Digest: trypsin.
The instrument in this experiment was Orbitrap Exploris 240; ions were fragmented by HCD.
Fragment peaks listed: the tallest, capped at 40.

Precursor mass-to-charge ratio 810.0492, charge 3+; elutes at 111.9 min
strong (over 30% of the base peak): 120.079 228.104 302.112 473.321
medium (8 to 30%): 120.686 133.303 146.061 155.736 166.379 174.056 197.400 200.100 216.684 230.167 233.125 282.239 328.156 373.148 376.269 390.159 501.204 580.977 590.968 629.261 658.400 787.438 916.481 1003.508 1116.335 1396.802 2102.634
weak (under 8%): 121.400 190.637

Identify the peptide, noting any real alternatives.
#1 (ac)-MQAQQLPYEFFSEENAPK(tmt), probability 99%

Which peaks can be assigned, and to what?
imm F = 120.079; a1 = 146.061; b1 = 174.056; internal QA = 200.100; cleaved tag = 230.167; b2 = 302.112; internal QAQ = 328.156; b3 = 373.148; y1 = 376.269; internal PYE = 390.159; y2 = 473.321; b4 = 501.204; b5 = 629.261; y4 = 658.400; y5 = 787.438; y6 = 916.481; y7 = 1003.508